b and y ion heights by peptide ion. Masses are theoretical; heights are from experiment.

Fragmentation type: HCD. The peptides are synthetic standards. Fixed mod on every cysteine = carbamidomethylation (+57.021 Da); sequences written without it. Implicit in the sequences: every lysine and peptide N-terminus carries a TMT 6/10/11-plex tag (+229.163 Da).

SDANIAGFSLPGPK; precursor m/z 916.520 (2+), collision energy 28
317.202   4 b1
376.276   2 y1
432.229   21 b2
473.328   16 y2
503.266   7 b3
530.350   6 y3
617.309   14 b4
627.403   100 y4
730.393   16 b5
740.487   7 y5
801.430   14 b6
827.519   8 y6
858.452   6 b7
974.587   2 y7
1005.520   6 b8
1031.609   7 y8
1092.552   8 b9
1102.646   8 y9
1205.636   15 b10
1215.730   1 y10
1329.773   1 y11
1359.711   2 b12
1400.810   2 y12

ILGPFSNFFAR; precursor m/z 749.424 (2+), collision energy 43
175.119   62 y1
246.156   7 y2
343.254   100 b1
393.224   10 y3
456.338   34 b2
513.360   59 b3
540.293   8 y4
654.336   5 y5
741.368   11 y6
757.481   13 b5
844.513   13 b6
888.436   5 y7
958.556   26 b7
985.489   13 y8
1042.510   30 y9
1105.624   4 b8
1155.595   25 y10

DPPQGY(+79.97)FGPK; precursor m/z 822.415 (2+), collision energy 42
345.197   100 b1
376.276   11 y1
442.250   9 b2
473.328   29 y2
530.350   28 y3
539.303   1 b3
601.794   4 y8^2
650.320   6 y9^2
667.361   4 b4
677.418   16 y4
724.383   4 b5
920.448   2 y5
967.412   1 b6
977.469   8 y6
1202.581   4 y8
1299.634   4 y9

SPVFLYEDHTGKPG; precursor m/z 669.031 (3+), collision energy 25
173.092   9 y2
317.202   23 b1
413.243   86 y6^2
414.255   9 b2
470.756   41 y7^2
513.323   9 b3
530.350   9 y3
535.277   14 y8^2
587.371   100 y4
616.809   14 y9^2
659.337   100 b9^2
660.392   41 b4
688.419   95 y5
709.861   82 b10^2
738.372   14 b11^2
773.476   41 b5
825.478   14 y6
844.946   18 y13^2
917.001   5 b12^2
936.539   9 b6
940.505   9 y7
1065.582   18 b7
1069.548   9 y8
1180.609   45 b8

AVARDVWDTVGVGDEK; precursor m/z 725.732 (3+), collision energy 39
301.207   12 b1
314.211   5 b4^2
371.724   39 b5^2
376.276   32 y1
400.276   10 b2
421.258   5 b6^2
471.313   7 b3
505.318   51 y2
514.298   8 b7^2
571.811   100 b8^2
620.345   9 y3
622.335   20 b9^2
627.414   1 b4
671.869   8 b10^2
677.367   38 y4
700.380   22 b11^2
742.441   3 b5
749.914   5 b12^2
776.435   7 y5
778.425   2 b13^2
833.457   26 y6
835.939   8 b14^2
841.509   2 b6
888.460   1 y14^2
900.460   1 b15^2
932.525   4 y7
937.994   1 y15^2
1027.589   1 b7
1033.573   11 y8
1142.616   8 b8
1148.600   2 y9
1243.663   2 b9
1342.732   1 b10
1399.753   1 b11

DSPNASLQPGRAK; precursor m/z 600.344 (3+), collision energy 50
345.197   99 b1
376.276   48 y1
379.248   6 y5^2
432.229   100 b2
447.313   45 y2
643.325   84 b4
714.362   49 b5
757.488   24 y5
801.394   37 b6
885.547   5 y6
914.478   9 b7
998.631   5 y7
1042.537   7 b8
1085.663   9 y8
1156.700   7 y9
1270.743   5 y10

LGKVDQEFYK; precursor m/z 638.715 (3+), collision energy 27
343.254   3 b1
376.276   3 y1
379.270   2 b3^2
428.805   3 b4^2
486.318   100 b5^2
539.339   3 y2
550.347   4 b6^2
614.869   11 b7^2
686.407   4 y3
688.403   4 b8^2
769.935   2 b9^2
786.445   3 y9^2
943.509   13 y5

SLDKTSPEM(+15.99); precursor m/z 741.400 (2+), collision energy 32
166.053   5 y1
295.096   2 y2
317.202   11 b1
392.149   20 y3
430.286   7 b2
451.789   11 b4^2
479.181   4 y4
502.313   21 b5^2
545.313   65 b3
545.829   68 b6^2
594.355   4 b7^2
658.877   100 b8^2
902.571   4 b4
937.486   13 y6
1003.619   7 b5
1052.513   3 y7
1090.651   15 b6
1165.597   2 y8
1316.746   2 b8